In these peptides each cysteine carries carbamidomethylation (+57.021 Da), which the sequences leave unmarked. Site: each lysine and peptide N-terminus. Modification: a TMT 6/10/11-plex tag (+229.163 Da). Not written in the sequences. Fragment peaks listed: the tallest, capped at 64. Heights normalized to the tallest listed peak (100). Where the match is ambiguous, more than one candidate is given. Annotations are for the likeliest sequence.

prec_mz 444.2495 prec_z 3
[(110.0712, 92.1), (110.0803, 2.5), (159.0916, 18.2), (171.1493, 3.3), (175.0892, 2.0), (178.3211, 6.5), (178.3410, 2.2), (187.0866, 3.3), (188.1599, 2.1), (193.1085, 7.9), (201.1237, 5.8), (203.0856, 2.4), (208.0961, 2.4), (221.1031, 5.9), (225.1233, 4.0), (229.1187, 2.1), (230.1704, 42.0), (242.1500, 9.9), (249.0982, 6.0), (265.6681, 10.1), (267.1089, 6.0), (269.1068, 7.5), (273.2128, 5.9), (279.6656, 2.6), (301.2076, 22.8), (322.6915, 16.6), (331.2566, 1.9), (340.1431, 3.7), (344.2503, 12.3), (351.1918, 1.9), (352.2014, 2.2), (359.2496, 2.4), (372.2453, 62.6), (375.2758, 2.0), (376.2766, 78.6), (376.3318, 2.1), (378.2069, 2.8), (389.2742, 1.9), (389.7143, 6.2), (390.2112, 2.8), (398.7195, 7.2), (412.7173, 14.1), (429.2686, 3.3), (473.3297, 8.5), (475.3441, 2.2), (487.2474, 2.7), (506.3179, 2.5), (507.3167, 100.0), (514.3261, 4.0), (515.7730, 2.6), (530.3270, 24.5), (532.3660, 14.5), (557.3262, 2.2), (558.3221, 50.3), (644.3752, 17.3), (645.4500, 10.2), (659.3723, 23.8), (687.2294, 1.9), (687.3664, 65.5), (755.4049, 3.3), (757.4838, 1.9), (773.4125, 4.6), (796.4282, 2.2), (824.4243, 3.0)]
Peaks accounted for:
  376.2766 y1 +K
  507.3167 y2 +M
  644.3752 y3 +H
  322.6915 y3++
  773.4125 y4 +E
  515.7730 y6++ +AW
  301.2076 b1 +A
  372.2453 b2 +A
  558.3221 b3 +W
  687.3664 b4 +E
  824.4243 b5 +H
  412.7173 b5++
  359.2496 y1-NH3
  755.4049 y4-H2O
  378.2069 y4-H2O++
  273.2128 a1
  344.2503 a2
  530.3270 a3
  659.3723 a4
  796.4282 a5
  249.0982 internal EH-H2O
  267.1089 internal EH
  269.1068 internal HM
  110.0712 immonium H
  159.0916 immonium W
  230.1704 intact tag
Likeliest peptide: AAWEHMK
Assignment confidence: 99%
Calculated mass: 1329.7269 Da; Precursor mass error: -0.2 ppm; Matched intensity: 81%; Bonds covered: 6 of 6; Source protein: Peroxisomal multifunctional enzyme type 2 (HSD17B4, P51659); Residues: 133-139; Organism: Homo sapiens; Observed mass: 1329.727 Da; Order not shown by the fragments: none

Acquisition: The sample was taken from Homo sapiens. Enzymatic digestion was performed using trypsin. How were the spectra acquired? On Orbitrap Fusion Lumos, using HCD.